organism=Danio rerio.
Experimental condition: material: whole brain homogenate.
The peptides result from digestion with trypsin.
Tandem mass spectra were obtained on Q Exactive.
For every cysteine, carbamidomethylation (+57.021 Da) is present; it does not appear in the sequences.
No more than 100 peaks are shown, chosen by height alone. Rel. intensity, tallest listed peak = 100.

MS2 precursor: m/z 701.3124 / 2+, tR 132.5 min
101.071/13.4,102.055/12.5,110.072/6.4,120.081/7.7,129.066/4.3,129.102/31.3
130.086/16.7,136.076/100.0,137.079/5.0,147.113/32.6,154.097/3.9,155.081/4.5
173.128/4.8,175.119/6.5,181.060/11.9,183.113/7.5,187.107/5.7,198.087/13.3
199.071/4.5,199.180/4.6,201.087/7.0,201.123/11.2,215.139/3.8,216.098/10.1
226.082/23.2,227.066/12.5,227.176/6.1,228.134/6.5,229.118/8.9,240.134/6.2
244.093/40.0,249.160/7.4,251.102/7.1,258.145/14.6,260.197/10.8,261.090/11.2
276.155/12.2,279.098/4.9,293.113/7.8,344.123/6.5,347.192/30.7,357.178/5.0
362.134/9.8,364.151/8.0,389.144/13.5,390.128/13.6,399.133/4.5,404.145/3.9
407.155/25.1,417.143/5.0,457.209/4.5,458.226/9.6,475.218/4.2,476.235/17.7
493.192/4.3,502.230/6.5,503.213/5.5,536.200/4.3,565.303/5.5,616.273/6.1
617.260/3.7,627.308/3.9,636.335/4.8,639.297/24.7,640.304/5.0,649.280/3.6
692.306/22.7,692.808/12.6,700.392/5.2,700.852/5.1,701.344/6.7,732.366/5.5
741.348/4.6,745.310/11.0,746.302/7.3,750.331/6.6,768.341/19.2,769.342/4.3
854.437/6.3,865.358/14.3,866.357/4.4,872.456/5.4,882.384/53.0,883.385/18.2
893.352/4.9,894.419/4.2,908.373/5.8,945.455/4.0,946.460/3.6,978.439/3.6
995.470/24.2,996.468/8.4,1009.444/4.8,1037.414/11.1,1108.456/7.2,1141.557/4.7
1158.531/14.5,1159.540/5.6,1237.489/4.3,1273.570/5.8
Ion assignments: 147.11 y1 +K, 276.16 y2 +E, 347.19 y3 +A, 476.24 y4 +E, 639.30 y5 +Y, 768.34 y6 +E, 882.38 y7 +N, 995.47 y8 +L, 1158.53 y9 +Y, 244.09 b2 +QD, 407.16 b3 +Y, 129.10 y1-H2O, 130.09 y1-NH3, 258.15 y2-H2O, 458.23 y4-H2O, 750.33 y6-H2O, 865.36 y7-NH3, 978.44 y8-NH3, 226.08 b2-H2O, 227.07 b2-NH3, 389.14 b3-H2O, 390.13 b3-NH3, 502.23 b4-H2O, 503.21 b4-NH3, 616.27 b5-H2O, 617.26 b5-NH3, 745.31 b6-H2O, 746.30 b6-NH3, 908.37 b7-H2O, 1037.41 b8-H2O, 1108.46 b9-H2O, 101.07 a1, 216.10 a2, 692.31 prec-H2O^2+, 201.09 internal EA, 228.13 internal LN, 251.10 internal DY-CO, 279.10 internal DY, 293.11 internal EY, 357.18 internal LNE, 364.15 internal YEA, 493.19 internal EYEA, 536.20 internal NEYE, 102.06 imm(E), 136.08 imm(Y), 137.08 imm(Y) M+1, 640.30 y5 M+1, 692.81 prec-H2O^2+ M+1, 769.34 y6 M+1, 866.36 y7-NH3 M+1, 883.39 y7 M+1, 996.47 y8 M+1, 1159.54 y9 M+1
Putative IDs:
#1 QDYLNEYEAEK | secure
Mass error: +0.5 ppm; Backbone bonds with an ion: 9 of 10; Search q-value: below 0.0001; Source protein: SWI/SNF-related matrix-associated actin-dependent regulator of chromatin subfamily E member 1 (smarce1, A0A8M2BB53); Order taken from the database: Q1-D2
Probable co-eluting peptide: LDYDEEASAM(ox)LK (2+, m/z 700.82): 229.12 b2, 260.20 y2, 565.30 y5, 636.34 y6, 894.42 y8, 1009.44 y9